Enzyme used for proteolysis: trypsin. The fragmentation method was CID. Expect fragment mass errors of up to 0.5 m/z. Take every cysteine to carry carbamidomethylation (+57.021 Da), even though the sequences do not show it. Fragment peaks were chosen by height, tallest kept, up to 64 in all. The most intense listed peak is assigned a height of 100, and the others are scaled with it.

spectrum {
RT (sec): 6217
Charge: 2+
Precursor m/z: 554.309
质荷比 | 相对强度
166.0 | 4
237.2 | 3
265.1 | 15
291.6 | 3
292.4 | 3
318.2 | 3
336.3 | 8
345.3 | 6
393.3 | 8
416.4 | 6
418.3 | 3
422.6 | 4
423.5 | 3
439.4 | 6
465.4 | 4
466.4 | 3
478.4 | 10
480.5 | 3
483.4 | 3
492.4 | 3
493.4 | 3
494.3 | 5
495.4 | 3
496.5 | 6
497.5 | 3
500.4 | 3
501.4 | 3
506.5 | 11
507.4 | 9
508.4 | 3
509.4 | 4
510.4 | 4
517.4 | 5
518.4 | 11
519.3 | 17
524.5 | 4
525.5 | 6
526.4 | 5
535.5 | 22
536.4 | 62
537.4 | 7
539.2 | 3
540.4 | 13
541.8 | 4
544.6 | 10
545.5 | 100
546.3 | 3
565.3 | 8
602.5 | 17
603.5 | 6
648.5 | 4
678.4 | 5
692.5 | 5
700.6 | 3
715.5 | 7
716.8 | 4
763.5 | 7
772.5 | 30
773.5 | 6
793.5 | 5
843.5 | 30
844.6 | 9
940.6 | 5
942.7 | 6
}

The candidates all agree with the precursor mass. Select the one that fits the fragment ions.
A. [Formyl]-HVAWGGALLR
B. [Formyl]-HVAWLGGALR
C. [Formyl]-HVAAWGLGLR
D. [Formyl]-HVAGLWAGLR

Answer: D
b and y ions matched: 8 for A, 11 for B, 9 for C and 15 for D.

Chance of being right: 0.85
Peak assignments:
m/z 237.2: a2
m/z 265.1: b2
m/z 318.2: b3-18
m/z 336.3: b3
m/z 345.3: y3
m/z 393.3: b4
m/z 416.4: y4
m/z 478.4: a5
m/z 506.5: b5
m/z 545.5: prec-18^2+
m/z 602.5: y5
m/z 603.5: y5 13C
m/z 692.5: b6
m/z 715.5: y6
m/z 763.5: b7
m/z 772.5: y7
m/z 773.5: y7 13C
m/z 843.5: y8
m/z 844.6: y8 13C
m/z 942.7: y9